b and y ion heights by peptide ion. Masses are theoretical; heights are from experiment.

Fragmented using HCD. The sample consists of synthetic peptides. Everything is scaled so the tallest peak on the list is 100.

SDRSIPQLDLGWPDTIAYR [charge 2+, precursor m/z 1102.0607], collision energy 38
- 175.119 : 39 "y1"
- 203.066 : 4 "b2"
- 338.182 : 8 "y2"
- 359.167 : 21 "b3"
- 409.219 : 13 "y3"
- 446.199 : 17 "b4"
- 506.757 : 1 "b9^2"
- 522.303 : 7 "y4"
- 559.283 : 21 "b5"
- 623.351 : 100 "y5"
- 684.849 : 2 "b12^2"
- 738.378 : 3 "y6"
- 784.395 : 6 "b7"
- 835.431 : 25 "y7"
- 897.479 : 5 "b8"
- 1001.031 : 30 "y17^2"
- 1012.506 : 69 "b9"
- 1021.510 : 6 "y8"
- 1078.532 : 15 "y9"
- 1125.590 : 5 "b10"
- 1182.611 : 13 "b11"
- 1191.616 : 50 "y10"
- 1306.643 : 9 "y11"
- 1368.691 : 15 "b12"
- 1419.727 : 6 "y12"
- 1580.770 : 14 "b14"
- 1644.838 : 14 "y14"

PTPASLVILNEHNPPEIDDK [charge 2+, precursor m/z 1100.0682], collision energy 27
- 147.113 : 2 "y1"
- 199.108 : 2 "b2"
- 262.140 : 7 "y2"
- 367.198 : 6 "b4"
- 377.167 : 7 "y3"
- 454.230 : 5 "b5"
- 490.251 : 8 "y4"
- 567.314 : 9 "b6"
- 666.382 : 21 "b7"
- 716.346 : 8 "y6"
- 779.466 : 15 "b8"
- 813.399 : 73 "y7"
- 892.550 : 14 "b9"
- 916.973 : 3 "y16^2"
- 927.442 : 14 "y8"
- 969.502 : 13 "b18^2"
- 1001.018 : 100 "y18^2"
- 1027.016 : 17 "b19^2"
- 1051.542 : 8 "y19^2"
- 1064.501 : 9 "y9"
- 1193.543 : 3 "y10"
- 1272.695 : 11 "b12"
- 1307.586 : 22 "y11"
- 1386.738 : 42 "b13"
- 1420.670 : 21 "y12"
- 1533.754 : 21 "y13"
- 1632.823 : 12 "y14"

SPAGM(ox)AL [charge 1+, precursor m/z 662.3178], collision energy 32
- 132.102 : 6 "y1"
- 185.092 : 63 "b2"
- 203.139 : 21 "y2"
- 256.129 : 52 "b3"
- 313.151 : 93 "b4"
- 350.174 : 48 "y3"
- 407.196 : 20 "y4"
- 460.186 : 100 "b5"
- 531.223 : 76 "b6"
- 575.286 : 50 "y6"